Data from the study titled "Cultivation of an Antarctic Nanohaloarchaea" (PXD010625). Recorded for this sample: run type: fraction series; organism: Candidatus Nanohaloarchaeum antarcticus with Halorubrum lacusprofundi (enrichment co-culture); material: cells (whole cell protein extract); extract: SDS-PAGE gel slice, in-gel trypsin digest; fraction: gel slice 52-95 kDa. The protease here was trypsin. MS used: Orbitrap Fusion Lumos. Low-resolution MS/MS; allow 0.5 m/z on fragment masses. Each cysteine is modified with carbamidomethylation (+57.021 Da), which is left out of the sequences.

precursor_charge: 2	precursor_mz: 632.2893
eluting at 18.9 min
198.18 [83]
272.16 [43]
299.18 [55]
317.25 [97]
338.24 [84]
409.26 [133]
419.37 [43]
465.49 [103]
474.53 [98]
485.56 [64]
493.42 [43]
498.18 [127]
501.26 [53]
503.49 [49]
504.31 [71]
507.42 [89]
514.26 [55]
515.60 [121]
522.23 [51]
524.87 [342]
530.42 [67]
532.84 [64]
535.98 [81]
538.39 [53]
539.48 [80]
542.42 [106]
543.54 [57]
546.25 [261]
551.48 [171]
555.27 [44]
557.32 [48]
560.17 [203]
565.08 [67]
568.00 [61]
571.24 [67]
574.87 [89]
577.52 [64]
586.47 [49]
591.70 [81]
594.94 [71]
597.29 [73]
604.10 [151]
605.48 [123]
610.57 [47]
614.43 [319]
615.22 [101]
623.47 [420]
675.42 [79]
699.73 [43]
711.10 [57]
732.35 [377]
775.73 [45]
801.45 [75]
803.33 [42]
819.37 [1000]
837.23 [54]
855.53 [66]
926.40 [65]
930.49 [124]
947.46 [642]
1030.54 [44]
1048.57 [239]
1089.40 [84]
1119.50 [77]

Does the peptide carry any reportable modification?
No modifications to list.

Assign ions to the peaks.
338.24: y2+
409.26: y3+
546.25: y4+
675.42: y5+
732.35: y6+
819.37: y7+
947.46: y8+
474.53: y8++
1048.57: y9+
524.87: y9++
1119.50: y10+
560.17: y10++
604.10: y11++
317.25: b4+
855.53: b9+
926.40: b10+
1089.40: b11+
801.45: y7-H2O+
930.49: y8-NH3+
1030.54: y9-H2O+
551.48: y10-H2O++
198.18: b3-H2O+
299.18: b4-H2O+
514.26: b6-H2O+
571.24: b7-H2O+
504.31: a6+
623.47: precursor-H2O++

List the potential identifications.
GSATQSGEHAYR
Match probability: 0.99